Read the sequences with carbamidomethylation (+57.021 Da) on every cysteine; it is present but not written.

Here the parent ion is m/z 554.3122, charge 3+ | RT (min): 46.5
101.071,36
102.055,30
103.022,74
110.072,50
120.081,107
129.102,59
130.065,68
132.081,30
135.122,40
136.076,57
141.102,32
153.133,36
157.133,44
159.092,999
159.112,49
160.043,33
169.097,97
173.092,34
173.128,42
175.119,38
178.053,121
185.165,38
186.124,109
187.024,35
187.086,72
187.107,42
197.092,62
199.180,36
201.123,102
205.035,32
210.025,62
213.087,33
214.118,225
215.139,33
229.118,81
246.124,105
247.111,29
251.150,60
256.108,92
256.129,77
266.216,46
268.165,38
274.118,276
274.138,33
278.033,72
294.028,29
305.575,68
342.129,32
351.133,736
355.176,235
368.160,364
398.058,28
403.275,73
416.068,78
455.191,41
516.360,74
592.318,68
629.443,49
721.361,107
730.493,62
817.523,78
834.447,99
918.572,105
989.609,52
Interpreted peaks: {"102.06": "imm E", "110.07": "imm H", "135.12": "y1-H2O", "153.13": "y1", "186.12": "a2", "197.09": "b2-NH3", "214.12": "b2", "266.22": "y2", "403.28": "y3", "516.36": "y4", "629.44": "y5", "730.49": "y6", "817.52": "y7", "918.57": "y8", "989.61": "y9"}
First choice: VNVEETATSTILHIK[Label:13C(6)] (99%)
Modifications: a heavy SILAC label on K15
Formula: C66[13C]6H123N19O25
Share of listed intensity explained: 17%
Bond coverage: 10 of 14
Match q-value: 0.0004
Species: Mus musculus
Order not fixed by the main ion series: V1-N2, V3-T6

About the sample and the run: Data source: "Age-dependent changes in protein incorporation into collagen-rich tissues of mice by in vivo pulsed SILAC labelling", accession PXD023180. The material is from Mus musculus. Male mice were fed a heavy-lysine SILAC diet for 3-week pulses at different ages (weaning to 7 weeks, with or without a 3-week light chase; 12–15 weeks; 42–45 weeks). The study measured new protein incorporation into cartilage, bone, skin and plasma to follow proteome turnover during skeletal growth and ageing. Sample details: treatment: pulsed SILAC heavy lysine diet. The sample was digested using trypsin. Tandem mass spectra were obtained by HCD.